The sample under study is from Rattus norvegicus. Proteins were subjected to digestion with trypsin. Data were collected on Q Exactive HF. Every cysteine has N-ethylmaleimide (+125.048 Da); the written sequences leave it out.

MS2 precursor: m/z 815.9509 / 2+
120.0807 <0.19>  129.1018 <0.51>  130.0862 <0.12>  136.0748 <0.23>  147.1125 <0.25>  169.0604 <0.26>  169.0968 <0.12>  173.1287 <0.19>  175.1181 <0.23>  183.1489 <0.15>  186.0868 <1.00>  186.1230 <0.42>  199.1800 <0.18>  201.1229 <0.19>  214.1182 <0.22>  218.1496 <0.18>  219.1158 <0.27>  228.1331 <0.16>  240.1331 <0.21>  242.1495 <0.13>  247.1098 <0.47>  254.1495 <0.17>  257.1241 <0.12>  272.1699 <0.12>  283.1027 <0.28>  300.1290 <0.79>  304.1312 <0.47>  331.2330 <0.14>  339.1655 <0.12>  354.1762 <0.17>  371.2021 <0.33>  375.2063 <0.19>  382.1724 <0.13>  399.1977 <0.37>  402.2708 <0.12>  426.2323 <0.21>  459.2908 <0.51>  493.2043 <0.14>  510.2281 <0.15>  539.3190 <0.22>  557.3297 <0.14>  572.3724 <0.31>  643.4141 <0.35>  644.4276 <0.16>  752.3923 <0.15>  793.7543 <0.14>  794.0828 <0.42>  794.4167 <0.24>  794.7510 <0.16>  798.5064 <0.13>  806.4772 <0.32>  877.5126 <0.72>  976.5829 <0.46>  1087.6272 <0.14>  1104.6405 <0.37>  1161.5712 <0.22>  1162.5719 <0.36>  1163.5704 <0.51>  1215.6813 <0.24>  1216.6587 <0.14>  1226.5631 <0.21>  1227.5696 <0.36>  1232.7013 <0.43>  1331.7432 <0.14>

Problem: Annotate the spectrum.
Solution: [(147.11, "y1+ +K"), (218.15, "y2+ +A"), (331.23, "y3+ +L"), (402.27, "y4+ +A"), (459.29, "y5+ +G"), (572.37, "y6+ +I"), (643.41, "y7+ +A"), (806.48, "y8+ +Y"), (877.51, "y9+ +A"), (976.58, "y10+ +V"), (1104.64, "y11+ +Q"), (1232.70, "y12+ +Q"), (186.09, "b2+ +GQ"), (300.13, "b3+ +N"), (399.20, "b4+ +V"), (129.10, "y1-H2O+"), (130.09, "y1-NH3+"), (201.12, "y2-NH3+"), (1215.68, "y12-NH3+"), (169.06, "b2-NH3+"), (283.10, "b3-NH3+"), (382.17, "b4-NH3+"), (510.23, "b5-NH3+"), (371.20, "a4+"), (186.12, "int(NV-CO)"), (214.12, "int(NV)"), (228.13, "int(VQ)"), (242.15, "int(AIG)"), (257.12, "int(QQ)"), (136.07, "immonium Y")]

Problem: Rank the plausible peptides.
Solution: GQNVQQVAYAIGALAK - almost certain